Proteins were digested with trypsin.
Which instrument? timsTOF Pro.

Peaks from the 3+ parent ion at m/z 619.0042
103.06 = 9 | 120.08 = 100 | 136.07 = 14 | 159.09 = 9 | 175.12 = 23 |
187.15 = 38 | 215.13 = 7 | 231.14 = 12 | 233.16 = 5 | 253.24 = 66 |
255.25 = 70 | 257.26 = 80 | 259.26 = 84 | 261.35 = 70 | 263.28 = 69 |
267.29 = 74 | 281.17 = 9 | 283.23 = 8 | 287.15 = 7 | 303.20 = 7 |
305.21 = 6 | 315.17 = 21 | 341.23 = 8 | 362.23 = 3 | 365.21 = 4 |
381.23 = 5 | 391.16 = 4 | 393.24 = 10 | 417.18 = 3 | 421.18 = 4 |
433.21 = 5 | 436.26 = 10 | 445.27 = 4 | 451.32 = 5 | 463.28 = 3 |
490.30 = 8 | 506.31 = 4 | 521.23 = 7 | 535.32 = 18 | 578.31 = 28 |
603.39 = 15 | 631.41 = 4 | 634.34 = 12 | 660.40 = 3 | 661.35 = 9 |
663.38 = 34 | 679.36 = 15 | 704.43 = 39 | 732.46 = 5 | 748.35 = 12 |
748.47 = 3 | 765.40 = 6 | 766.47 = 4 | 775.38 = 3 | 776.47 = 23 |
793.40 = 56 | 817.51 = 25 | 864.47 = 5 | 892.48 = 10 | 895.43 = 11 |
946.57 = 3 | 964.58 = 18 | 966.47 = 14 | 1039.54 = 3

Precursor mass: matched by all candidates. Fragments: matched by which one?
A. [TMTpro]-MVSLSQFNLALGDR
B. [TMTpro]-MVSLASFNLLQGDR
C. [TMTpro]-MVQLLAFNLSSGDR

C ([TMTpro]-MVQLLAFNLSSGDR). In terms of matched b and y ions, the counts are 3 for A, 3 for B and 9 for C.

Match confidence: 0.99
Annotation:
y1: 175.12
y5: 521.23
y7: 748.35
y8: 895.43
y9: 966.47
b1: 436.26
b2: 535.32
b3: 663.38
b4: 776.47
y4-NH3: 417.18
a4: 748.47
Imm-F: 120.08
intact tag: 305.21
Likely also present: [TMTpro]-GTDTNVFITILTTR, charge 3, m/z 619.35; its peaks: b2 463.28, y4 490.30, b3 578.31, y5 603.39, b4 679.36, y6 704.43, b5 793.40, y7 817.51, y8 964.58, b7 1039.54